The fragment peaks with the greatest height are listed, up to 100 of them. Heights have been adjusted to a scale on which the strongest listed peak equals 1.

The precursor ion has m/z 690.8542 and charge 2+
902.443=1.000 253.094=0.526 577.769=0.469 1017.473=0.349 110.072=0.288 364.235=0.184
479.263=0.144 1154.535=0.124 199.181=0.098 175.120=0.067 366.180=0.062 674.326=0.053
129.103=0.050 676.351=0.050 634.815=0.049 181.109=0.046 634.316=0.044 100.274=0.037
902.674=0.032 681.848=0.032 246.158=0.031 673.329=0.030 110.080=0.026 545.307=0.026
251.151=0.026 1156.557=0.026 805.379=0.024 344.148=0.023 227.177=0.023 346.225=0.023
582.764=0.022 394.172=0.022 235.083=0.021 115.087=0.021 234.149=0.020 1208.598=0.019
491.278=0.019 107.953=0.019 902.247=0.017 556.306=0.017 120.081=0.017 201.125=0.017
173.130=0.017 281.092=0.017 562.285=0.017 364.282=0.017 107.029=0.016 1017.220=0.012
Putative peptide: IIHDPEMAAVER
Posterior probability: 99%
Modified residues: none | Calculated monoisotopic mass: 1379.6867 Da | Precursor mass error: +5.1 ppm | Intensity explained: 84% | Cleavages seen: 7 of 11 | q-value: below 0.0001 | Source protein: Putative protease (SAMN02745219_01370, A0A1M6F5E0)
Peak assignments:
| m/z | ion |
|---|---|
| 110.072 | Imm-H |
| 175.120 | y(1) |
| 199.181 | a(2) |
| 227.177 | b(2) |
| 251.151 | int(IH) |
| 253.094 | int(HD) |
| 346.225 | b(3)-H2O |
| 364.235 | b(3) |
| 366.180 | int(IHD) |
| 479.263 | b(4) |
| 545.307 | y(5) |
| 577.769 | y(10)^2+ |
| 634.316 | y(11)^2+ |
| 634.815 | y(11)^2+ 13C |
| 676.351 | y(6) |
| 681.848 | precursor-H2O^2+ |
| 902.443 | y(8) |
| 1017.473 | y(9) |
| 1154.535 | y(10) |

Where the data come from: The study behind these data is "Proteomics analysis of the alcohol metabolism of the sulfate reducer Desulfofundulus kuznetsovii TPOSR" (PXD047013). The sample is from Desulfofundulus sp. TPOSR. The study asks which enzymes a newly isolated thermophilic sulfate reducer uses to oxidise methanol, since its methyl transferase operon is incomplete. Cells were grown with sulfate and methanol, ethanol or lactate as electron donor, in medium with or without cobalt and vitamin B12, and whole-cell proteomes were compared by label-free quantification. Experimental condition: strain: TPOSR (DSM 110707); genome: GCF_011393055.1; material: cells; treatment: lactate (20 mM) as electron donor; time: mid-exponential phase. The peptides come from proteins digested with trypsin. Spectra were recorded on Orbitrap Exploris 480 using HCD fragmentation.